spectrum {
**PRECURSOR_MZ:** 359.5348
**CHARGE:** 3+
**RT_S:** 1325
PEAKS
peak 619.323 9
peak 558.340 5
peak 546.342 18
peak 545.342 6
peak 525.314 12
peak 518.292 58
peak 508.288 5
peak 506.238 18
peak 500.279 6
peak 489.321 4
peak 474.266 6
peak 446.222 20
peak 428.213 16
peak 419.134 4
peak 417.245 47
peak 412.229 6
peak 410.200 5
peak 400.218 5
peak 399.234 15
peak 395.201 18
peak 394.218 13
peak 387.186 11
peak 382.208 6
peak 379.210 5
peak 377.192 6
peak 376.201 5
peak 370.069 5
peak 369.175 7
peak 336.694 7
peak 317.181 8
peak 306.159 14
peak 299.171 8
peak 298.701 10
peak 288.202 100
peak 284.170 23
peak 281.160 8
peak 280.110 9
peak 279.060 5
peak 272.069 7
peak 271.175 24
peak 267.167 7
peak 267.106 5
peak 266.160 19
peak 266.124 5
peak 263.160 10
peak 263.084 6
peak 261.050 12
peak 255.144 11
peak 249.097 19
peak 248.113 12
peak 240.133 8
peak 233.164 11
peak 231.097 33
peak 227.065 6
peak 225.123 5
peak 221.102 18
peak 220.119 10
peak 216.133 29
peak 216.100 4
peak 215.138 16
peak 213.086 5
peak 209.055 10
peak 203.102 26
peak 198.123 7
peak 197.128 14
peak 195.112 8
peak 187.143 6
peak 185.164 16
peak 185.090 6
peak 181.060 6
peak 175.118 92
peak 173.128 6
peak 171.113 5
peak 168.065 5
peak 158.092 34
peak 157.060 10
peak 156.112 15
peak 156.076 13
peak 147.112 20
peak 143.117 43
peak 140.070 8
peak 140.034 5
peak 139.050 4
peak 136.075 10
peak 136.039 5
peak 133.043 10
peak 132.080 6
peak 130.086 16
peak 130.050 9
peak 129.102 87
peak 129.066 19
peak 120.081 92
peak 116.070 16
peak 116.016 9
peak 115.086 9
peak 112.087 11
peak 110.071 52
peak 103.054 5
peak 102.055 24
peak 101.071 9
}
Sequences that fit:
  SKTEITELR, probability 99%
Formula: C45H81N13O17; Theoretical neutral mass: 1075.5873 Da; Error: -4.4 ppm; Matched intensity: 33%; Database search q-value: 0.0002; Protein: Keratin, type I cytoskeletal 13 (KRT13, P13646); Protein's organism: Homo sapiens; Order not shown by the fragments: S1-K2
Fragment matches: 102.055 = immonium E, 112.087 = immonium R-17, 158.092 = y1-17, 175.118 = y1, 198.123 = b2-18, 216.133 = b2, 271.175 = y2-17, 288.202 = y2, 299.171 = b3-18, 317.181 = b3, 395.201 = b7(2+), 399.234 = y3-18, 400.218 = y3-17, 417.245 = y3, 428.213 = b4-18, 446.222 = b4, 500.279 = y4-18, 518.292 = y4

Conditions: Organisms in this study: Mycobacterium tuberculosis and Homo sapiens. Proteomic survey of sputum and blood plasma from people with active tuberculosis, latent tuberculosis and healthy individuals, aiming to find biomarkers that distinguish infection outcomes. Sample details: extract: FASP tryptic digest. enzyme=trypsin. These are HCD spectra acquired on Q Exactive.